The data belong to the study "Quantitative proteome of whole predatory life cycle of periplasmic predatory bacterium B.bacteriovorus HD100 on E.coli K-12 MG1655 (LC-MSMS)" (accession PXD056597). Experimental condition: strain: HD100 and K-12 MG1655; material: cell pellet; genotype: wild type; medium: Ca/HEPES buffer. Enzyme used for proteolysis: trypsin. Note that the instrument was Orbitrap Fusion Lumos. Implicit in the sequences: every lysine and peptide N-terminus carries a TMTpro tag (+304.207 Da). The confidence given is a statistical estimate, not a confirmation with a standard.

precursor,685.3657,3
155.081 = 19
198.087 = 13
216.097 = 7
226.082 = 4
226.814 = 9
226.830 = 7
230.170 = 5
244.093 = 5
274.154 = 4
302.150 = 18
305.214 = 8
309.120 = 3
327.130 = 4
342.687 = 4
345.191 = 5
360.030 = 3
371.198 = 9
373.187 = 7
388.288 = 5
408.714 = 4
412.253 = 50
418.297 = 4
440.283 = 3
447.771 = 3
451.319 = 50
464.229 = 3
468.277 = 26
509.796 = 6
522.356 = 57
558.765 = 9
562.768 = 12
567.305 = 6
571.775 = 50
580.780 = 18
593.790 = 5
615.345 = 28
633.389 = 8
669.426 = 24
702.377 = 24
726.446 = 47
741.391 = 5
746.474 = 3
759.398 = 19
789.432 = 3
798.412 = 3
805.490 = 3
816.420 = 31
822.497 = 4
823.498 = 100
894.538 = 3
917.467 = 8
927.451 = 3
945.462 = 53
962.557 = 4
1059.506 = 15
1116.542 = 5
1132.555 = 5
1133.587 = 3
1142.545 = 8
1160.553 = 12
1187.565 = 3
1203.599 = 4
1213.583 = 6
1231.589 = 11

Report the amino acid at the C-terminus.
Lysine [K].

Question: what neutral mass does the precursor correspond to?
A neutral mass of 2053.075 Da follows from (m/z − 1.00728) × 3.

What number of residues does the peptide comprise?
Residues: 14.

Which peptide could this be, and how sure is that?
YFSGGENTAPGFAK - 0.99

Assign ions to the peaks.
155.08 int(PG) | 198.09 int(NT-H2O) | 216.10 int(NT) | 226.08 int(EN-H2O) | 244.09 int(EN) | 302.15 int(PGF) | 305.21 intact tag | 373.19 int(APGF) | 412.25 y5++ | 440.28 a1 | 447.77 y6++ | 451.32 y1 | 468.28 b1 | 522.36 y2 | 615.35 b2 | 669.43 y3 | 702.38 b3 | 726.45 y4 | 741.39 b4-H2O | 759.40 b4 | 798.41 b5-H2O | 816.42 b5 | 823.50 y5 | 894.54 y6 | 917.47 a6 | 927.45 b6-H2O | 945.46 b6 | 1059.51 b7 | 1132.56 a8 | 1142.55 b8-H2O | 1160.55 b8 | 1203.60 a9 | 1213.58 b9-H2O | 1231.59 b9

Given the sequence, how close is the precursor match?
The calculated m/z is 685.3661, so the error is -0.6 ppm.